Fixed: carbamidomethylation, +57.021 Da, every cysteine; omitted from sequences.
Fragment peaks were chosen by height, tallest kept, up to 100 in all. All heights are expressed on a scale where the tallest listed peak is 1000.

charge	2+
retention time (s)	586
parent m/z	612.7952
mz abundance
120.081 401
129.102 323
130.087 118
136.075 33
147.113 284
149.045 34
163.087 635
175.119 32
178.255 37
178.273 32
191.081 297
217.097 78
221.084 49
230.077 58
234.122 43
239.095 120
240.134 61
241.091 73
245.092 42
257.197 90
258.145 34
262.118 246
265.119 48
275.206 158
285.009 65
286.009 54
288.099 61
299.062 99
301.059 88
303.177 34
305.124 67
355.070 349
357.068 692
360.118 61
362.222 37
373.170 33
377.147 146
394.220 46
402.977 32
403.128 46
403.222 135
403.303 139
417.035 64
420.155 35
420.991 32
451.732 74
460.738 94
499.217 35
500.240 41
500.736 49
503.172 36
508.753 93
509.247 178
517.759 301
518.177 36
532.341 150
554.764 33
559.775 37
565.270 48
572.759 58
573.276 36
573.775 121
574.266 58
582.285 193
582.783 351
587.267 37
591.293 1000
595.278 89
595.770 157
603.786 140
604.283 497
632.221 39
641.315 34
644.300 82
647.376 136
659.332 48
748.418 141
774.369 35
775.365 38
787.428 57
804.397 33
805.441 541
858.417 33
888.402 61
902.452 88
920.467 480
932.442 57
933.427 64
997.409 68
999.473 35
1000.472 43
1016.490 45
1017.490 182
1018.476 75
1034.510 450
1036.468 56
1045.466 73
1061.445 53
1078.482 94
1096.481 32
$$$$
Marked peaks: 163.087: a1, 805.441: y7, 604.283: p-NH3++, 920.467: y8, 1034.510: y9, 120.081: F immonium, 129.102: y1-H2O, 517.759: y9++, 191.081: b1, 147.113: y1, 1017.490: y9-NH3, 509.247: y9-NH3++, 275.206: y2, 532.341: y4, 748.418: y6, 603.786: p-H2O++, 403.303: y3, 647.376: y5, 403.222: y7++, 130.087: y1-NH3, 460.738: y8++, 1078.482: b9, 508.753: y9-H2O++, 257.197: y2-H2O, 902.452: y8-H2O, 451.732: y8-H2O++, 305.124: b2, 288.099: b2-NH3, 240.134: int. EK-H2O, 230.077: int. ND, 787.428: y7-H2O, 1061.445: b9-NH3, 403.128: b3-NH3, 394.220: y7-H2O++, 420.155: b3, 258.145: int. EK, 373.170: int. DEK
Putative IDs:
#1 (carb)-FNDGTDEKKK, probability 50%
#2 none of these, probability 50%

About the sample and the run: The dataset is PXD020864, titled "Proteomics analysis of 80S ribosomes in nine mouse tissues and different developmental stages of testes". Sampled organism(s): Mus musculus. Experimental condition: material: kidney; time: adult; extract: 80S ribosome (monosome) proteins. Digestion: trypsin. Fragmentation was carried out by HCD, with Orbitrap Fusion Lumos as the instrument.